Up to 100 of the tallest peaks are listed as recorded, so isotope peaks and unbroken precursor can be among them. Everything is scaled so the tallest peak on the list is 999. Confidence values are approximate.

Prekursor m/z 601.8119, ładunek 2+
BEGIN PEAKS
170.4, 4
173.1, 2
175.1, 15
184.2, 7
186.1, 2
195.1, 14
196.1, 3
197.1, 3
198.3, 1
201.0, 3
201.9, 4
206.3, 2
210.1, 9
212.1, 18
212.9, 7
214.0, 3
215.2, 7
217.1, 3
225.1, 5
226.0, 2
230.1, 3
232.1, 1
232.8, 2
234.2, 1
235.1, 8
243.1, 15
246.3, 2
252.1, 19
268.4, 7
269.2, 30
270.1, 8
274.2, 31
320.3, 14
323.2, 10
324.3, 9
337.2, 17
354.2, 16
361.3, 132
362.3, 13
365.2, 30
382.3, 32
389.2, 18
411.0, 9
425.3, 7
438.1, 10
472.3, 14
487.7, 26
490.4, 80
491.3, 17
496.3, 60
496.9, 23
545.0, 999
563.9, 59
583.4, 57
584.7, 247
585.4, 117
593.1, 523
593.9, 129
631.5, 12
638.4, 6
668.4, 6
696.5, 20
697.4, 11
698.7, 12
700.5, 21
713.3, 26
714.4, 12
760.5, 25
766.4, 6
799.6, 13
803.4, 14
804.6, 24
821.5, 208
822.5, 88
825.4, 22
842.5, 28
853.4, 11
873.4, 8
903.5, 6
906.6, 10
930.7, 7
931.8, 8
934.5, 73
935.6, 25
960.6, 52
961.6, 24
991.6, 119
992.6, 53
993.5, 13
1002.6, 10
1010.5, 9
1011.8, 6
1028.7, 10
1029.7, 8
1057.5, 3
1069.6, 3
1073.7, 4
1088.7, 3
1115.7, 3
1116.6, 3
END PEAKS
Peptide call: NPGLW[Dioxidation]LESVR
How sure: good, 90%
Error: +0.1 ppm; Intensity explained: 68%; Bond coverage: 7 of 9; From protein: Pre-mRNA-processing factor 6 (PRPF6, O94906); Order not fixed by the main ion series: W5-L6, V9-R10
Ion assignments:
269.2	b3
274.2	y2
361.3	y3
362.3	y3 isotope
365.2	b4-17
382.3	b4
490.4	y4
491.3	y4 isotope
496.3	y8(2+)
545.0	y9(2+)
583.4	b5-17
593.1	precursor-18(2+)
713.3	b6
714.4	b6 isotope
804.6	y6-17
821.5	y6
822.5	y6 isotope
825.4	b7-17
842.5	b7
934.5	y7
935.6	y7 isotope
991.6	y8
992.6	y8 isotope

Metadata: The sample under study is from Homo sapiens. CHAPS lysis, anti-NRBP1/2 or IgG immunoprecipitation on Protein G Dynabeads, 4–12% Bis-Tris gel, in-gel trypsin digestion; nanoLC C18 on LTQ Orbitrap XL (TOP5) or Orbitrap Elite (TOP25), data-dependent acquisition. Sample details: strain: MCF-7; material: cells; extract: immunoprecipitate, in-gel trypsin digest. Proteolytic enzyme: trypsin. Fragment masses are of low resolution, good to about 0.5 m/z.